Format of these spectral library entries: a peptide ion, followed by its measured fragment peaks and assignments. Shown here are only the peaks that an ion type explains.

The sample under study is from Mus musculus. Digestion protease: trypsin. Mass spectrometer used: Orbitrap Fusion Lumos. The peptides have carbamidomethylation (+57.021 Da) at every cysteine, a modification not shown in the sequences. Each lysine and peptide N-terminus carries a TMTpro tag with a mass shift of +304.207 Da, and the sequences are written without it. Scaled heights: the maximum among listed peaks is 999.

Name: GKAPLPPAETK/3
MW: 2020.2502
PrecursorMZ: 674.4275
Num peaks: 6
433.291 755 b(3)^2
451.322 999 y(1)
538.364 553 b(5)^2
681.402 716 y(3)
849.502 580 y(5)
946.554 718 y(6)
Certainty: 99%

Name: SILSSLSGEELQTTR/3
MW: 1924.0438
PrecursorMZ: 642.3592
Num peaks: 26
101.071 95 imm(Q)
102.056 153 imm(E)
173.129 131 int(LS-CO)
175.120 347 y(1)
187.073 94 int(GE)
201.124 68 int(LS)
274.104 74 int(SGE)
305.216 188 tag ion
360.193 83 y(3)-NH3
377.217 146 y(3)
392.247 350 b(1)
477.338 111 a(2)
487.325 100 b(2)-H2O
488.251 102 y(4)-NH3
505.337 999 b(2)
618.410 380 b(3)
687.439 346 b(4)-H2O
705.453 280 b(4)
747.406 332 y(6)
774.470 684 b(5)-H2O
792.484 364 b(5)
876.440 132 y(7)
916.442 77 y(8)-NH3
933.467 454 y(8)
1002.482 114 y(9)-H2O
1020.501 734 y(9)
Certainty: 99%

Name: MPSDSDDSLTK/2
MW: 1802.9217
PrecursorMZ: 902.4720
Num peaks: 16
300.120 90 int(PSD)
305.216 515 tag ion
408.262 504 a(1)
436.256 999 b(1)
451.323 337 y(1)
502.179 61 int(PSDSD)
552.372 300 y(2)
617.211 91 int(PSDSDD)
665.453 104 y(3)
735.372 141 b(4)
752.477 257 y(4)
867.510 156 y(5)
937.425 94 b(6)
1052.453 119 b(7)
1069.563 83 y(7)
1368.699 252 y(10)
Certainty: 99%

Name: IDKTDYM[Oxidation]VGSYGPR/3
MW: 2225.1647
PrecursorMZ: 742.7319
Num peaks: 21
136.076 232 imm(Y)
175.119 188 y(1)
255.146 287 y(2)-NH3
272.173 222 y(2)
305.217 442 tag ion
312.169 325 y(3)-NH3
329.196 163 y(3)
418.301 309 b(1)
475.236 161 y(4)-NH3
533.327 482 b(2)
591.359 377 b(5)^2
636.315 273 y(6)
721.399 262 p-CH4SO^3
735.375 285 y(7)
746.402 165 b(7)^2
815.439 163 b(9)-H2O^2
815.937 250 b(9)-NH3^2
818.417 227 y(8)-CH4SO
981.492 999 y(9)-CH4SO
1096.509 181 y(10)-CH4SO
1474.762 186 b(7)-NH3
Certainty: 99%

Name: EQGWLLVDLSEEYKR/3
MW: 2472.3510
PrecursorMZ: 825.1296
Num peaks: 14
101.071 349 imm(Q)
136.076 605 imm(Y)
159.093 450 imm(W)
175.121 634 y(1)
305.215 935 tag ion
434.261 562 b(1)
562.318 709 b(2)
619.334 877 b(3)
770.477 391 y(3)
777.431 439 a(4)
805.420 999 b(4)
890.508 629 a(5)
918.510 755 b(5)
1228.684 569 y(7)
Certainty: 99%